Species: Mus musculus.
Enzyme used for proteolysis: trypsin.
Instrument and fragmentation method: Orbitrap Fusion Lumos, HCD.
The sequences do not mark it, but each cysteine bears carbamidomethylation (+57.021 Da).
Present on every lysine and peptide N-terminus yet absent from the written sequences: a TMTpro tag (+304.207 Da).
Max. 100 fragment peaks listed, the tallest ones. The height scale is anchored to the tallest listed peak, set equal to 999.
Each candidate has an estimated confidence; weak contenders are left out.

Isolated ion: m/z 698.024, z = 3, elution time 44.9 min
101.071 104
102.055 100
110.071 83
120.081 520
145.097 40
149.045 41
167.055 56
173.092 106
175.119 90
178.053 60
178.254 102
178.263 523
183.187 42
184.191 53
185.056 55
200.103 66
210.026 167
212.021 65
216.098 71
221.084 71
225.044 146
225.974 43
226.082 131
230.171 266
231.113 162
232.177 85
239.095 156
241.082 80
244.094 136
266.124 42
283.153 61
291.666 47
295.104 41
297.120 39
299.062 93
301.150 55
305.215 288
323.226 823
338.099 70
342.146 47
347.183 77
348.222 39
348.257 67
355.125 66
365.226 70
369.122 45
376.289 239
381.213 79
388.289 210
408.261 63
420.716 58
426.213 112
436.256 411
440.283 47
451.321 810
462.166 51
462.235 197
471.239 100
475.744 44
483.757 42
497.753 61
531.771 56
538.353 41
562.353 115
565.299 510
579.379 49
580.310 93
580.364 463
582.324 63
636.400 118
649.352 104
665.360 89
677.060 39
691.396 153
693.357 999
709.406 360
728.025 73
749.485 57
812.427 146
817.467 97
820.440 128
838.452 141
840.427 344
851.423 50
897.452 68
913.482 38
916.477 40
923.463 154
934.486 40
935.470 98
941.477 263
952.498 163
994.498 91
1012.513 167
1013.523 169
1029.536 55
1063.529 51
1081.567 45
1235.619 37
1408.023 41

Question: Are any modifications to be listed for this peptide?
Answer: No, none to report.

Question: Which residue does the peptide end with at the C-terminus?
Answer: It is lysine (K).

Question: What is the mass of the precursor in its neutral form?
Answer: It is 2091.050 Da, since (m/z − 1.00728) × 3 gives that value.

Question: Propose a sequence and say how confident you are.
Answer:
1) MEQFTAQNEEEK (near certain, 99%)

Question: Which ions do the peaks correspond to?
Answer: 101.071: imm. Q, 102.055: imm. E, 120.081: imm. F, 145.097: int. TA-CO, 173.092: int. TA, 200.103: int. AQ, 216.098: int. NE-CO, 226.082: int. NE-H2O, 244.094: int. NE, 301.150: int. TAQ, 305.215: cleaved tag, 408.261: a1, 436.256: b1, 451.321: y1, 531.771: y6-H2O^2, 562.353: y2-H2O, 565.299: b2, 580.364: y2, 665.360: a3, 691.396: y3-H2O, 693.357: b3, 709.406: y3, 812.427: a4, 820.440: y4-H2O, 838.452: y4, 840.427: b4, 913.482: a5, 923.463: b5-H2O, 934.486: y5-H2O, 935.470: y5-NH3, 941.477: b5, 952.498: y5, 994.498: b6-H2O, 1012.513: b6, 1013.523: b6+i, 1063.529: y6-NH3, 1235.619: y8-NH3

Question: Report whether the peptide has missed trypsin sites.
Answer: None were missed.

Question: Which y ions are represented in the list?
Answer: y1, y2, y3, y4 and y5.

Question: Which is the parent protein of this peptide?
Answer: Synaptopodin-2 (Synpo2, Q91YE8), residues 495 to 506.